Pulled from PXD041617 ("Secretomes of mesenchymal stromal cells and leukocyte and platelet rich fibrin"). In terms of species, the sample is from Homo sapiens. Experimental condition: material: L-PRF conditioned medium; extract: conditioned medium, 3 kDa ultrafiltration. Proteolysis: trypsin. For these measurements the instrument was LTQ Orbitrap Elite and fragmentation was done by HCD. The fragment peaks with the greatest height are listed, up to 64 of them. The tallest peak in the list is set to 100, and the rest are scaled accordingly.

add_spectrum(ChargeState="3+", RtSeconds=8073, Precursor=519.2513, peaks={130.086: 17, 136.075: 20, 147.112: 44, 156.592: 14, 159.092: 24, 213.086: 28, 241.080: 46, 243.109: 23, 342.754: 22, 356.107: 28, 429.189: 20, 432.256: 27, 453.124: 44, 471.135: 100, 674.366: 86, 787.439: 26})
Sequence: [Gln->pyro-Glu]-QEDDLANINQWVK (99%)
Calculated monoisotopic mass: 1554.7314 Da
Explained intensity: 90%
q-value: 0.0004
Protein match: Alpha-2-antiplasmin (SERPINF2, P08697)
Position in protein: 197-209
Taxon: Homo sapiens
Stretches of unproven order: Q1-E2, L5-N7, N9-Q10, W11-V12
Labelled peaks:
mz,ion
147.112,y1
432.256,y3
674.366,y5
787.439,y6
241.080,b2
356.107,b3
471.135,b4
130.086,y1-NH3
453.124,b4-H2O
213.086,a2
243.109,internal NQ
429.189,internal NQW
159.092,W immonium